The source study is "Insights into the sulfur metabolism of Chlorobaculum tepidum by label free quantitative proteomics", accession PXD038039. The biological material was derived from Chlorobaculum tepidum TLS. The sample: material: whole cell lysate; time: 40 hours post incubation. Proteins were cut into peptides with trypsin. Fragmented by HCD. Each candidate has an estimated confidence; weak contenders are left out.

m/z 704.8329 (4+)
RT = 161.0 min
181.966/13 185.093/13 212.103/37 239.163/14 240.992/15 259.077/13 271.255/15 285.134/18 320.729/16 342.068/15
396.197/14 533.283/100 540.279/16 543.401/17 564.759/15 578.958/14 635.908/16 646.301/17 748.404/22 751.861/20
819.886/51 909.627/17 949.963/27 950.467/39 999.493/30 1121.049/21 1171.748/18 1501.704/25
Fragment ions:
mz,ion
533.283,y4+
819.886,y14++
950.467,y8+
212.103,b3-H2O+
999.493,y17++
949.963,y16++
1501.704,y13+
748.404,y6+
285.134,internal HF
What it could be:
#1 AGTESMNQVFIHFAGEFSDSKPNFR (confidence 90%)
Elemental formula: C125H182N34O39S
Mass error: +0.0 ppm
Share of listed intensity explained: 54%
Organism: Chlorobaculum tepidum
Neutral mass: 2815.302 Da
Residues whose order the peaks leave open: A1-Q8, F10-I11, F13-F17, S18-D19, S20-K21, P22-R25